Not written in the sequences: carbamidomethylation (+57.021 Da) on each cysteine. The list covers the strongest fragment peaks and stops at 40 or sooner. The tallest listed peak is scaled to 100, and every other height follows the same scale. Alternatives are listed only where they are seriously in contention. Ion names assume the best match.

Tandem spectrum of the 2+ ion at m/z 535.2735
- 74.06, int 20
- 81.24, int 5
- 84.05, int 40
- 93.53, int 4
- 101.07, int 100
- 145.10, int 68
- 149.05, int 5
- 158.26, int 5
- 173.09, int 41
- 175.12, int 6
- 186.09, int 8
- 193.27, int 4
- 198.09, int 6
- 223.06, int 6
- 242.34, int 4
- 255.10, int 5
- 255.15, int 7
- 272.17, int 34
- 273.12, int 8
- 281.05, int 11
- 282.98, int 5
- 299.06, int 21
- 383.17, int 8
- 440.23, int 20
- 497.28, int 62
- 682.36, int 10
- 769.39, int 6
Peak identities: 175.12 y1 +R; 272.17 y2 +P; 497.28 y4 +PQ; 682.36 y6 +GQ; 769.39 y7 +S; 173.09 b2 +TA; 255.15 y2-17; 440.23 y8-18^2; 74.06 a1; 145.10 a2; 186.09 internal GQ; 273.12 internal QSG; 84.05 Imm-Q-17; 101.07 Imm-Q
Sequence: TAQSGQPQPR
ID confidence: secure, 99%
Modified residues: none
Formula: C43H72N16O16
Precursor mass error: +1.1 ppm
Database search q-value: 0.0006
Observed mass: 1068.532 Da

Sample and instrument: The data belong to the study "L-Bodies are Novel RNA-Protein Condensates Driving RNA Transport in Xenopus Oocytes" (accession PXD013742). Sample source (organism): Xenopus laevis. The sample: material: oocyte lysate, cross-linked, size-exclusion void-volume fractions; time: stage II oocyte. Enzyme: trypsin. Source instrument: Q Exactive.